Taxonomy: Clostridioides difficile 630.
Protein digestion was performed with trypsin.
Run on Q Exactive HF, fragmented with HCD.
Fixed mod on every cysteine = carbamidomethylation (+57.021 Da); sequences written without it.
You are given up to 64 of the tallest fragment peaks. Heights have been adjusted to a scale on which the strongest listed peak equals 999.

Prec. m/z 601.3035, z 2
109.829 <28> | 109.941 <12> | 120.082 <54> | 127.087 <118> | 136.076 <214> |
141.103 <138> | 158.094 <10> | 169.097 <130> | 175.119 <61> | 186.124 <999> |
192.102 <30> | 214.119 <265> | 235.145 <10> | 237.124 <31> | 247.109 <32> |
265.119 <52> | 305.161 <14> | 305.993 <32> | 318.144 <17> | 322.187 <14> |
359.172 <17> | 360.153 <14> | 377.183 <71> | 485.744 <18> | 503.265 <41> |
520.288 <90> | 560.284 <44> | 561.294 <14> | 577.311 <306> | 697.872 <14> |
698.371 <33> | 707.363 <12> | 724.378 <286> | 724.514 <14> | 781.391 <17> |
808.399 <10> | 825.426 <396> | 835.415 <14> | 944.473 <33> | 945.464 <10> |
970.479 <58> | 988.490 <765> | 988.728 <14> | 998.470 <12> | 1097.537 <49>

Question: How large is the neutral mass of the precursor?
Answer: Result 1200.592 Da; calc: (m/z − 1.00728) × 2.

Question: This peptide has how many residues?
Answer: 10 amino acid residues.

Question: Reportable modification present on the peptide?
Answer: No modification to report.

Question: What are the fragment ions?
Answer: y1 +R at 175.119, y2 +F at 322.187, y4 +PT at 520.288, y5 +G at 577.311, y6 +F at 724.378, y7 +T at 825.426, y8 +Y at 988.490, b2 +NV at 214.119, b3 +Y at 377.183, y1-17 at 158.094, y2-17 at 305.161, y4-17 at 503.265, y5-17 at 560.284, y7-17 at 808.399, y8-18 at 970.479, y8-18(2+) at 485.744, b3-18 at 359.172, b3-17 at 360.153, a2 at 186.124, internal-YT-28 at 237.124, internal-YT-18 at 247.109, internal-YT at 265.119, immonium F at 120.082, immonium Y at 136.076

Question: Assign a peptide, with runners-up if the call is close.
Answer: NVYTFGPTFR
Posterior probability: 99%

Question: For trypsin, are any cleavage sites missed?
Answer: No, none.

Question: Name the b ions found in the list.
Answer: b2 and b3.

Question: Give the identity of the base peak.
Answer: m/z: 186.124 | Ion: a2 | Description: the first 2 residues (NV), charge 1+, minus CO

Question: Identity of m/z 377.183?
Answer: The signal at m/z 377.183 corresponds to b3, namely the first 3 residues (NVY), charge 1+.